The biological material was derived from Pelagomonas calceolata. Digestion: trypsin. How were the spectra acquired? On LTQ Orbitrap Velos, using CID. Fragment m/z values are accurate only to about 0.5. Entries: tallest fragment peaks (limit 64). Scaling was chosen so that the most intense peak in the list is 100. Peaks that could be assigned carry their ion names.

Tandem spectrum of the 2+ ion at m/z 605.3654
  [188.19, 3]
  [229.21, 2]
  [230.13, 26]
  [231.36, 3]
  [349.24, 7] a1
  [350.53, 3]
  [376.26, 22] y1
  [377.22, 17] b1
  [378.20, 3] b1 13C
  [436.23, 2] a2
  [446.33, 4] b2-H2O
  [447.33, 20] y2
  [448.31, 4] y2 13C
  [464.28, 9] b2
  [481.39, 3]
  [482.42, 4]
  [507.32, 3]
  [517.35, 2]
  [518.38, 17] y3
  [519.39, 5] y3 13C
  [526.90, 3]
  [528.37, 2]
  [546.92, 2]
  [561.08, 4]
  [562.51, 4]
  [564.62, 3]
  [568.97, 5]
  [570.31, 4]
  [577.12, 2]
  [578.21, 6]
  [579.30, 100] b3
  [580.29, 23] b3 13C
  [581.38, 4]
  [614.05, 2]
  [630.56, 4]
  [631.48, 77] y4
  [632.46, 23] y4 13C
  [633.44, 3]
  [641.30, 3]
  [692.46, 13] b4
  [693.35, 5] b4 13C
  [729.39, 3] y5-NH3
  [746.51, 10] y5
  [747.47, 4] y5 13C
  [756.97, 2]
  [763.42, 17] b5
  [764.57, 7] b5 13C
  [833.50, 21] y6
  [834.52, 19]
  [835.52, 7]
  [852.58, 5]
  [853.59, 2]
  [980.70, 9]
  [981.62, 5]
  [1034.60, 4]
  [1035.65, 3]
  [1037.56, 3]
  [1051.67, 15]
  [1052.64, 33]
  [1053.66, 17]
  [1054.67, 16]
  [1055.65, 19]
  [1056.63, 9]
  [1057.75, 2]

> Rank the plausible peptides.
- [+229.1629]-FSDLAAK[+229.1629], probability 99%

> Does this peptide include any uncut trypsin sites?
None were missed.

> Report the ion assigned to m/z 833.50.
m/z: 833.50 | Ion: y6 | Description: the last 6 residues (SDLAAK), charge 1+